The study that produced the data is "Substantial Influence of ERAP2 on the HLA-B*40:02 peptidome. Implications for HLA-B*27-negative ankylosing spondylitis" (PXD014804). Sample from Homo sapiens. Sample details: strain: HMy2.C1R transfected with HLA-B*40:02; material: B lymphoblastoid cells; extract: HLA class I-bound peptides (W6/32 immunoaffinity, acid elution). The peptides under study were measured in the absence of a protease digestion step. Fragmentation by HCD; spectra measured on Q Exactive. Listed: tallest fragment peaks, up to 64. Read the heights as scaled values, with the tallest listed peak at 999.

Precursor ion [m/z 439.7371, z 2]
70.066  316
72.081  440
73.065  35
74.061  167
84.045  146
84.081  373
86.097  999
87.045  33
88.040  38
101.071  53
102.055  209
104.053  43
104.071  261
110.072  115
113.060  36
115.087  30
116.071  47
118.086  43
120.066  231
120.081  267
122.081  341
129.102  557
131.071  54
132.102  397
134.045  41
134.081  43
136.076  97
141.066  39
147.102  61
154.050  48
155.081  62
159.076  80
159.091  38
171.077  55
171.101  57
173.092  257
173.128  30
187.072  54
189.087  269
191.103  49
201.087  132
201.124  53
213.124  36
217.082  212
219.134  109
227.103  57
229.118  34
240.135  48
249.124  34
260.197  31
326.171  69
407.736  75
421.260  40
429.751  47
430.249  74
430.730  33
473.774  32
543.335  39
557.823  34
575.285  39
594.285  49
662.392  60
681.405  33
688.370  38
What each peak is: 86.097 (immonium L/I), 72.081 (immonium V), 84.081 (immonium K-NH3), 189.087 (a2), 173.092 (y2-H2O), 120.066 (y1), 217.082 (b2), 102.055 (y1-H2O), 74.061 (immonium T), 84.045 (immonium E-H2O), 662.392 (y6), 191.103 (y2), 104.053 (immonium M), 575.285 (b5), 688.370 (b6), 430.730 (parent-H2O²⁺)
Proposed peptide: SEMKVLAT
ID confidence: 90%
Monoisotopic mass: 877.4579 Da
Precursor mass error: +2.0 ppm
Bond coverage: 4 of 7
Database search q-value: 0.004
Precursor neutral mass: 877.460 Da
Order not shown by the fragments: S1-E2, M3-V5